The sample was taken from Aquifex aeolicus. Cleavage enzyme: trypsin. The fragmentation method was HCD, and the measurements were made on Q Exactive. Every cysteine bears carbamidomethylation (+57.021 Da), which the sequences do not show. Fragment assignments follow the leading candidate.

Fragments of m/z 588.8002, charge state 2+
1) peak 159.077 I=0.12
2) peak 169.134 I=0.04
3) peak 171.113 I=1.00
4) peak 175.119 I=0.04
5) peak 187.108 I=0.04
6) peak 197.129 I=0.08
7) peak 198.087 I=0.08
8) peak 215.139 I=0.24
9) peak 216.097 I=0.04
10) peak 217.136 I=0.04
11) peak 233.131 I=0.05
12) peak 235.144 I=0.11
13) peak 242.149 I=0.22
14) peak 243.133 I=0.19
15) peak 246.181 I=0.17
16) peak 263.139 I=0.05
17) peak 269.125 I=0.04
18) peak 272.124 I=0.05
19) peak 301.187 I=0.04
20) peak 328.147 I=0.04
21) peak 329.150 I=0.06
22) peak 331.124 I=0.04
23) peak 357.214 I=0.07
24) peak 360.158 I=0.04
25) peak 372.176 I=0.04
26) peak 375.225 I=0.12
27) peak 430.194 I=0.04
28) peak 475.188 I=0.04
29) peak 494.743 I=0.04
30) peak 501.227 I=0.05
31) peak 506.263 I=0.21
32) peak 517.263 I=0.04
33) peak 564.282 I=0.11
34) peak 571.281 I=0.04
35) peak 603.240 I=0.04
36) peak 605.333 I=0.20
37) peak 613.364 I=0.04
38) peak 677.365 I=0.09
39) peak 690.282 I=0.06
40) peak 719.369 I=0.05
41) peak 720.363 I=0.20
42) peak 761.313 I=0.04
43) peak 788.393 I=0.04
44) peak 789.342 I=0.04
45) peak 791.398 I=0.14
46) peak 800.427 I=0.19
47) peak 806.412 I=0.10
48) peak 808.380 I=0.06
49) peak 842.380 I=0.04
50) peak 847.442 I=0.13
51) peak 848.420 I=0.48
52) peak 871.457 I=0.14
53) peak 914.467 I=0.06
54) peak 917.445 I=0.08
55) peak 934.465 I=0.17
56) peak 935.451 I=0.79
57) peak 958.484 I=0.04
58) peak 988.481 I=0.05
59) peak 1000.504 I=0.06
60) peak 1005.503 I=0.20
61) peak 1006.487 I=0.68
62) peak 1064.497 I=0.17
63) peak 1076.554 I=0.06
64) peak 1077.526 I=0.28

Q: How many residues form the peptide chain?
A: Residue count: 12.

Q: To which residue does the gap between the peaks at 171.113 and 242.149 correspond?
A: The distance between the peaks is 71.036, which fits the residue mass of alanine (A), 71.037.

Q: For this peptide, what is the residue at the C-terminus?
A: Lysine, i.e. K.

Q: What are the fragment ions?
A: 159.077 [internal-AS], 171.113 [b2], 198.087 [internal-ASG-H2O], 216.097 [internal-ASG], 242.149 [b3], 246.181 [y2], 331.124 [internal-SGAN(deam)], 357.214 [y3-H2O], 360.158 [internal-VME], 375.225 [y3], 475.188 [internal-N(deam)VME], 494.743 [y10-H2O^2], 506.263 [y4], 605.333 [y5], 720.363 [y6], 791.398 [y7], 848.420 [y8], 917.445 [y9-H2O], 935.451 [y9], 988.481 [y10-H2O], 1006.487 [y10], 1077.526 [y11]

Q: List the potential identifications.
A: VAASGAN(deam)VMEVK - very high, 99%

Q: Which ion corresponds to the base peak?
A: m/z 171.113 is due to b2, that is, the first 2 residues (VA), charge 1+.